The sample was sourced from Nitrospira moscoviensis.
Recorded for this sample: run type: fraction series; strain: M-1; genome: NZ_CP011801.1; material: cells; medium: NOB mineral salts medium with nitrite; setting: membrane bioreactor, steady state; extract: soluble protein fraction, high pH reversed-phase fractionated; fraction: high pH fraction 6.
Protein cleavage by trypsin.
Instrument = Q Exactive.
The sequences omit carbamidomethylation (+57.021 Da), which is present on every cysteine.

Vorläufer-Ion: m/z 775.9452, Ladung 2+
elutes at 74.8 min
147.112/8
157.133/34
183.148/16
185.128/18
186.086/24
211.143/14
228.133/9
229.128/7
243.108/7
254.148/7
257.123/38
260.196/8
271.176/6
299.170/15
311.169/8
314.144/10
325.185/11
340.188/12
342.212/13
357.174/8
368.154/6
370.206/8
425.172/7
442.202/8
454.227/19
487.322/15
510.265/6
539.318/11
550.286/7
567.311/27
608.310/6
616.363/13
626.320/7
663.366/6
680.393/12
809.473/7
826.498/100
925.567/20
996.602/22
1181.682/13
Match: ALGGAGQAVPIENLLK
Confidence: 0.99
Modified residues: none; Molecular formula: C69H119N19O21; Calculated mass: 1549.8828 Da; Precursor mass error: -4.5 ppm; Intensity explained: 86%
Identified fragments:
147.112/8 = y1
157.133/34 = a2
183.148/16 = PI-28 internal
185.128/18 = b2
186.086/24 = GQ internal
211.143/14 = PI internal
228.133/9 = NL internal
229.128/7 = ?
243.108/7 = GGAG internal
254.148/7 = ?
257.123/38 = AGQ internal
260.196/8 = y2
271.176/6 = a4
299.170/15 = b4
311.169/8 = ?
314.144/10 = GAGQ internal
325.185/11 = ?
340.188/12 = PIE internal
342.212/13 = a5
357.174/8 = IEN internal
368.154/6 = ?
370.206/8 = b5
425.172/7 = ?
442.202/8 = ?
454.227/19 = PIEN internal
487.322/15 = y4
510.265/6 = ?
539.318/11 = ?
550.286/7 = ?
567.311/27 = PIENL internal
608.310/6 = b8-18
616.363/13 = y5
626.320/7 = b8
663.366/6 = ?
680.393/12 = PIENLL internal
809.473/7 = y7-17
826.498/100 = y7
925.567/20 = y8
996.602/22 = y9
1181.682/13 = y11